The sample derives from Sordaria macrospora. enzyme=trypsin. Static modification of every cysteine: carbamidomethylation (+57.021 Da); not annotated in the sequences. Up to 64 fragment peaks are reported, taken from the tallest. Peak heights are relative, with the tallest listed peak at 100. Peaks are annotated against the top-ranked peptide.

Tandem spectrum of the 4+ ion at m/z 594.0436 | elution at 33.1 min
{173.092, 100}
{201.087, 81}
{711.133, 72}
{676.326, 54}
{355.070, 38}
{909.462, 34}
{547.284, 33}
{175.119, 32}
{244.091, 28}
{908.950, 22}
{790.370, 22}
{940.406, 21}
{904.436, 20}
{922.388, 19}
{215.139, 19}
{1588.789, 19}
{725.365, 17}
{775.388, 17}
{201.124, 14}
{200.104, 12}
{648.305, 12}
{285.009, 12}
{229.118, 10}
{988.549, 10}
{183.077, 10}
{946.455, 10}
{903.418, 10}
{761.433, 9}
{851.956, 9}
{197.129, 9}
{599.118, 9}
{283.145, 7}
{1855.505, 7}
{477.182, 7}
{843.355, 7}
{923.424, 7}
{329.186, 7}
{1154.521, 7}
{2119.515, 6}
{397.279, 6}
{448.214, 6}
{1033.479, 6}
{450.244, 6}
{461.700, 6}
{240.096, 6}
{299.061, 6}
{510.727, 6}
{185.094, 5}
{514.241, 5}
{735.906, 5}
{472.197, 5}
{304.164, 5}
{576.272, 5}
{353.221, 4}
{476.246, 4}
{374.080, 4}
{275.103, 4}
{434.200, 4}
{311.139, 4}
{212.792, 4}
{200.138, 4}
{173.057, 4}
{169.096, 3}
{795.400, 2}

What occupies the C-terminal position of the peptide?
Arginine [R].

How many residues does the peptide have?
It has 22 residues.

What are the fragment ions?
y1 +R (175.119); y2 +E (304.164); y4 +TA (476.246); y5 +A (547.284); y6 +E (676.326); y7 +V (775.388); y8 +E (904.436); y9 +E (1033.479); y14 (1588.789); y16++ +DL (908.950); b2 +AE (201.087); b2-H2O (183.077); a2 (173.092); internal-GD (173.057); internal-PS (185.094); internal-LS (201.124); internal-DL (229.118); internal-AGD (244.091)

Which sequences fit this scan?
  AEAGDLDLSRPSKEEVEATAER, probability 99%

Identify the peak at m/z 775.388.
m/z 775.388, ion y7, the last 7 residues (VEATAER), charge 1+.

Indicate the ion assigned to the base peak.
Identity of m/z 173.092: a2 - the first 2 residues (AE), charge 1+, minus CO.

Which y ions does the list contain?
y1, y2, y4, y5, y6, y7, y8, y9, y14 and y16.

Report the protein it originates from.
Pre-mRNA-processing protein 45 (SMACR_02645, A0A8S9A020), residues 135 to 156.